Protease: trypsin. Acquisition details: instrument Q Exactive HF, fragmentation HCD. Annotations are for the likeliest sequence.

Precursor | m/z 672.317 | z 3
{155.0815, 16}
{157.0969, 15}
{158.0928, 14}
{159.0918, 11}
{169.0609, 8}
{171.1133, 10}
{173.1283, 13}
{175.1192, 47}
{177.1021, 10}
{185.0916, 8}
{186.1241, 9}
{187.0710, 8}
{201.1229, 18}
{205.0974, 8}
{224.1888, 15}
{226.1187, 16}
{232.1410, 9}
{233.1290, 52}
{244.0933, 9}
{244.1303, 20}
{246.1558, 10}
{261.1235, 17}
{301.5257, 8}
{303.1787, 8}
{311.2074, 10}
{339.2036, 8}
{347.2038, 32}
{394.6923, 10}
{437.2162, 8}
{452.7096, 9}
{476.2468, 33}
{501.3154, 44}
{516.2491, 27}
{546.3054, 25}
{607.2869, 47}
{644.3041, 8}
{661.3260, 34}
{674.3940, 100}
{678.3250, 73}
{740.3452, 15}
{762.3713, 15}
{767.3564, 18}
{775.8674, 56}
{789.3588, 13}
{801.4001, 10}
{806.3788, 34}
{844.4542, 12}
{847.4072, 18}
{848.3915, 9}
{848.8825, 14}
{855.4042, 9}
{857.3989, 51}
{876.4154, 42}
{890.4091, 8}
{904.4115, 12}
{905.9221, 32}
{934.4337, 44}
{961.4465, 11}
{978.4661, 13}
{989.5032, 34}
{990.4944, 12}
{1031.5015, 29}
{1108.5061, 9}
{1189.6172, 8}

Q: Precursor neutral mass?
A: 2013.929 Da = 3 × (m/z − 1.00728).

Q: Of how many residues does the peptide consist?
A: Peptide length = 18 residues.

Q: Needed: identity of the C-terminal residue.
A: The residue is arginine (R).

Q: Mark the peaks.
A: 175.1192 -> y1 +R, 246.1558 -> y2 +A, 347.2038 -> y3 +T, 476.2468 -> y4 +E, 607.2869 -> y5 +M, 678.3250 -> y6 +A, 806.3788 -> y7 +Q, 978.4661 -> y9 +AT, 740.3452 -> y13^2, 775.8674 -> y14^2 +A, 857.3989 -> y15^2 +Y, 905.9221 -> y16^2 +P, 934.4337 -> y17^2 +G, 205.0974 -> b2 +FG, 1108.5061 -> b10, 158.0928 -> y1-NH3, 789.3588 -> y7-NH3, 394.6923 -> y7-H2O^2, 961.4465 -> y9-NH3, 767.3564 -> y14-NH3^2, 848.3915 -> y15-H2O^2, 848.8825 -> y15-NH3^2, 890.4091 -> b8-H2O, 177.1021 -> a2, 155.0815 -> internal GP, 233.1290 -> internal PY-CO, 261.1235 -> internal PY

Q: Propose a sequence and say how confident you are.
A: FGPYASREEATQAMETAR [0.99]

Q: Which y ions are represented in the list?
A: y1, y2, y3, y4, y5, y6, y7, y9, y13, y14, y15, y16 and y17.

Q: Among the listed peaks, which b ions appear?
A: b2 and b10.

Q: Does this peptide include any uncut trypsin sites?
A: Missed cleavage count: 1; located after R7.